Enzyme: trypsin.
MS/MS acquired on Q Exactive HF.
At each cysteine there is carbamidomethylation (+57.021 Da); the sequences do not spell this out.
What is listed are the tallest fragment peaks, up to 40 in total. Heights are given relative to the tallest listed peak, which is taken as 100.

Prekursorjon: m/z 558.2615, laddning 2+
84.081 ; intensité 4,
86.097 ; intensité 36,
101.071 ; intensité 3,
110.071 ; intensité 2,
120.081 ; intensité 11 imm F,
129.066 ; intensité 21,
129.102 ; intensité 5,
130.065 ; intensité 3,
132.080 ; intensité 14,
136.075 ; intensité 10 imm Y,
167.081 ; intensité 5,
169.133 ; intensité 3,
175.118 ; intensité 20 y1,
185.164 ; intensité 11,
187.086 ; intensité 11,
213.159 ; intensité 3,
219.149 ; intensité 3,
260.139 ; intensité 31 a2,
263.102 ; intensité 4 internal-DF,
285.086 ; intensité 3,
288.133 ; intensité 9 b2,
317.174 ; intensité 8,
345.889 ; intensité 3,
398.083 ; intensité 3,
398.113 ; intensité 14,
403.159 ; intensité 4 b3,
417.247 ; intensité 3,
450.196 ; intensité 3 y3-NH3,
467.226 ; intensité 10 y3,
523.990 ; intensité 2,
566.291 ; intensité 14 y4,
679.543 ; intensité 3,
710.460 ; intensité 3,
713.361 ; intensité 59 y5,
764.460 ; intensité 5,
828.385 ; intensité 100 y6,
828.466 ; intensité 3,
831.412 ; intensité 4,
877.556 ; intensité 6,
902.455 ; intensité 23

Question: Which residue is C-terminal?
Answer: Residue: arginine (R).

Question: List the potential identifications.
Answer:
  TWDFVYER	99%

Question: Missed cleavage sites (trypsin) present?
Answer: No, none.

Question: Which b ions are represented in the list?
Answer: b2 and b3.

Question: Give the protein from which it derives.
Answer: MIF4G domain-containing protein (G4VTK4), residues 860 to 867 (not unique: other genes encoding it, 2).

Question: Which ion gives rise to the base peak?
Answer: Ion y6 is the peak at m/z 828.385: the last 6 residues (DFVYER), charge 1+.